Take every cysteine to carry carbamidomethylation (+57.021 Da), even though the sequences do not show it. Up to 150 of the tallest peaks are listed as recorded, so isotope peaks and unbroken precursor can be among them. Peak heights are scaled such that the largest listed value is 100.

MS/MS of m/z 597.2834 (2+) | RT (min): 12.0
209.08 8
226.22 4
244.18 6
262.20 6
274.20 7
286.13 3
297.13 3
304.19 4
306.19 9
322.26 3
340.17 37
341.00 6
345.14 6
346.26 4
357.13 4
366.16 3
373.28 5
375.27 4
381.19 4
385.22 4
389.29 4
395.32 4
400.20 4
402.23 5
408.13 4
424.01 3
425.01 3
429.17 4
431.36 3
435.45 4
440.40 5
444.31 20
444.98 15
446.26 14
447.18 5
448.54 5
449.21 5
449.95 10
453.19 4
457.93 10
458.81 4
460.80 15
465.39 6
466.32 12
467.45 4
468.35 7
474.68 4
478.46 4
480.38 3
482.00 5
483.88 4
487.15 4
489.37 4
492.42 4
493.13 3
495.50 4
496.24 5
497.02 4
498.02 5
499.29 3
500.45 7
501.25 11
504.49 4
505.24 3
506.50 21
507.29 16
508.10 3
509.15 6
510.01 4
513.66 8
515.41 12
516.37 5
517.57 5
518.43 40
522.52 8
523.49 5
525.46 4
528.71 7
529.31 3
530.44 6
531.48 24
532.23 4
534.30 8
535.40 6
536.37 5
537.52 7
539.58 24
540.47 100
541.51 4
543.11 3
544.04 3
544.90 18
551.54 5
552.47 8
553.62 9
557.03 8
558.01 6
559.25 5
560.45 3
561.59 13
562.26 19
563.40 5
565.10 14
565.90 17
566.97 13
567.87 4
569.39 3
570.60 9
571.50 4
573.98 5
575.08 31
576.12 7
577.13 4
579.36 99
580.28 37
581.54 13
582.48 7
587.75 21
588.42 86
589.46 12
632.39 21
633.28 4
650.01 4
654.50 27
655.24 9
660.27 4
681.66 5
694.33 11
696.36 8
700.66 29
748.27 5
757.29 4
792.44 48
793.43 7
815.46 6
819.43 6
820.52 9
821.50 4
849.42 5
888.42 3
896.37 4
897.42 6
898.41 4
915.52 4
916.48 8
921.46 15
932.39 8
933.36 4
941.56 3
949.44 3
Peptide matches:
1) ASDKCGEAIRS, probability 0.99
Precursor error: +1.3 ppm; Explained intensity: 23%; Bond coverage: 8 of 10; Taxon: Homo sapiens; Specificity: one end was not made by the enzyme
Ions assigned: 244.18 is y2-H2O, 262.20 is y2, 274.20 is b3, 375.27 is y3, 385.22 is b4-NH3, 402.23 is b4, 446.26 is y4, 447.18 is y4 iso1, 460.80 is y8++, 518.43 is y9++, 544.90 is b10++, 562.26 is b5, 563.40 is b5 iso1, 588.42 is p-H2O++, 632.39 is y6, 633.28 is y6 iso1, 748.27 is b7, 792.44 is y7, 793.43 is y7 iso1, 819.43 is b8, 932.39 is b9, 933.36 is b9 iso1

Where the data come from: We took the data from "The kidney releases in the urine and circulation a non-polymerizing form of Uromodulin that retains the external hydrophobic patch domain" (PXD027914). The sample under study is from Homo sapiens. The protease used was chymotrypsin. Fragmentation was carried out by CID. Fragment m/z values are accurate only to about 0.5.